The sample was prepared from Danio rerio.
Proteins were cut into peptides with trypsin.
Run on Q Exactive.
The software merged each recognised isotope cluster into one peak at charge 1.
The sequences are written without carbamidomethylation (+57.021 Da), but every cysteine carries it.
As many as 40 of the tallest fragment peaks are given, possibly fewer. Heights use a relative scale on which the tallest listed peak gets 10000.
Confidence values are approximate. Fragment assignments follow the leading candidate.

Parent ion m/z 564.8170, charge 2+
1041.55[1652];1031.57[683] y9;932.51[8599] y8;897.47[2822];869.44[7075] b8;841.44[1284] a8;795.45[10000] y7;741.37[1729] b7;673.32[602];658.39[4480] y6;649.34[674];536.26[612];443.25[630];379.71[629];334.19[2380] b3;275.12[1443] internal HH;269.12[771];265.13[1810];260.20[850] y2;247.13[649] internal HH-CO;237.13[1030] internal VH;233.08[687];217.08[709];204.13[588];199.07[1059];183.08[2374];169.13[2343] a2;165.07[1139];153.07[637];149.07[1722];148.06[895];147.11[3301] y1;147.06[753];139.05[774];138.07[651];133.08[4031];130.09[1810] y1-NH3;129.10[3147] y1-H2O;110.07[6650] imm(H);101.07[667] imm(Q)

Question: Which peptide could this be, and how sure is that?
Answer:
1. PVHHGVNQIK	99%

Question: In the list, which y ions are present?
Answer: y1, y2, y6, y7, y8 and y9.

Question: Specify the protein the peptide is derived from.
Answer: Ribosomal protein L15 (rpl15, Q6DHS3), residues 84 to 93.

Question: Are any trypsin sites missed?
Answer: No missed sites.

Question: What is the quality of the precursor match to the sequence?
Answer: The mass error is -0.5 ppm, as the calculated m/z is 564.8173.